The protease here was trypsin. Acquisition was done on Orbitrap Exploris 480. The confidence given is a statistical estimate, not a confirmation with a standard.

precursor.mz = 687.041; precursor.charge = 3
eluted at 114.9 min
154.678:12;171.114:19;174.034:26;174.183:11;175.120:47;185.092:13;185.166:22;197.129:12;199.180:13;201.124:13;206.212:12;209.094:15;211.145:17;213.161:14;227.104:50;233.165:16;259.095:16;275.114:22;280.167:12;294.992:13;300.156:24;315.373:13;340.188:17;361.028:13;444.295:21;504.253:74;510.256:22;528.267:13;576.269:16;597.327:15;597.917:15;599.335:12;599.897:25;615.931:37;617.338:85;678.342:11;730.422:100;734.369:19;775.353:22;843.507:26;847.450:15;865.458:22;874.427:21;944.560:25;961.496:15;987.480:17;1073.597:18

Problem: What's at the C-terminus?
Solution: The residue is arginine (R).

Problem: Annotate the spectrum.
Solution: {"175.120": "y1", "504.253": "y4", "617.338": "y5", "730.422": "y6", "843.507": "y7", "944.560": "y8", "1073.597": "y9", "171.114": "b2", "300.156": "b3", "576.269": "b5", "599.335": "y5-H2O", "185.092": "int. PS", "201.124": "int. SL", "211.145": "int. IP", "259.095": "int. EE", "528.267": "int. PSLET"}

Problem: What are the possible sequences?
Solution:
1) GLEEFIPSLETLILTNNR (firm, 99%)

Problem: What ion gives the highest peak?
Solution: The ion observed at m/z 730.422 is y6. It represents the last 6 residues (ILTNNR), charge 1+.

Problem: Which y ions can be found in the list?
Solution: y1, y4, y5, y6, y7, y8 and y9.